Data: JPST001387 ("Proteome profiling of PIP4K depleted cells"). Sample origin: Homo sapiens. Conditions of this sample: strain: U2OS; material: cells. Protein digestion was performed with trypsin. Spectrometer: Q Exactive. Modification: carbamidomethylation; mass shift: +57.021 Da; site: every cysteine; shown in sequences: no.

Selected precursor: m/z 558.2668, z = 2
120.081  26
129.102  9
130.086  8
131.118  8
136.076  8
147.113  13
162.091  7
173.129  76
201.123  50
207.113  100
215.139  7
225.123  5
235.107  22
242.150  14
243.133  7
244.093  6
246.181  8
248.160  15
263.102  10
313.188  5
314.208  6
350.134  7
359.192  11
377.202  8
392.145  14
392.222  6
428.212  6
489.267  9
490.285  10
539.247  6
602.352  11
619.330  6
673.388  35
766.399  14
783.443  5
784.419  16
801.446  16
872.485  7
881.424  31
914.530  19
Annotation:
147.113  y_1 +K
248.160  y_2 +T
377.202  y_3 +E
490.285  y_4 +I
619.330  y_5 +E
766.399  y_6 +F
881.424  y_7 +D
235.107  b_2 +SF
350.134  b_3 +D
129.102  y_1-H2O
130.086  y_1-NH3
359.192  y_3-H2O
207.113  a_2
215.139  internal EI-CO
225.123  internal EI-H2O
243.133  internal EI
263.102  internal FD
392.145  internal DFE
120.081  immonium F
Best hit: SFDFEIETK [99%]
Formula: C51H74N10O18 | Intensity explained: 50% | Bond coverage: 7 of 8 | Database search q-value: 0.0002 | Organism: Homo sapiens | Measured neutral mass: 1114.519 Da | Order not shown by the fragments: S1-F2